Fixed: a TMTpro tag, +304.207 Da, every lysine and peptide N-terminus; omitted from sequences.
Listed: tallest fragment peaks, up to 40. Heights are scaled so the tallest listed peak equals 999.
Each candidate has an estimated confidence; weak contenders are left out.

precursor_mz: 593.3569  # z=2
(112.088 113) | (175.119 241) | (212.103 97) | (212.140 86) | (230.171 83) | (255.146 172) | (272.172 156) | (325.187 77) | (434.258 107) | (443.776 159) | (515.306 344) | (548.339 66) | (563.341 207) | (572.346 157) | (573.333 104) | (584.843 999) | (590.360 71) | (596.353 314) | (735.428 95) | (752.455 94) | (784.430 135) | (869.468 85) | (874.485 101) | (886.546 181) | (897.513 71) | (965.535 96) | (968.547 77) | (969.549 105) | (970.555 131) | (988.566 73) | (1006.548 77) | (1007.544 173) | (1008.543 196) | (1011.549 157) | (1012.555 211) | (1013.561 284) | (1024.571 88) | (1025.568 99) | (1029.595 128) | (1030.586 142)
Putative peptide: ERPNLPR, probability 0.98
Chemical formula: C45[13C]7H89N15[15N]2O14 | Monoisotopic mass: 1184.6950 Da | Precursor error: +3.5 ppm | Intensity explained: 47% | Bonds covered: 4 of 6 | Precursor neutral mass: 1184.699 Da | Residues whose order the peaks leave open: P3-L5
Ion assignments:
- 112.088: R-NH3 immonium
- 175.119: y1
- 212.103: internal PN
- 255.146: y2-NH3
- 272.172: y2
- 325.187: internal PNL
- 434.258: b1
- 572.346: b2-H2O
- 573.333: b2-NH3
- 584.843: p-NH3 2+
- 590.360: b2
- 596.353: y5
- 735.428: y6-NH3
- 752.455: y6
- 784.430: b4-NH3
- 897.513: b5-NH3

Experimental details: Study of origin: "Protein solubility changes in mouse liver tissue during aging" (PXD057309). The sample was prepared from Mus musculus. The digest was prepared with trypsin. Instrument: Orbitrap Exploris 480, HCD.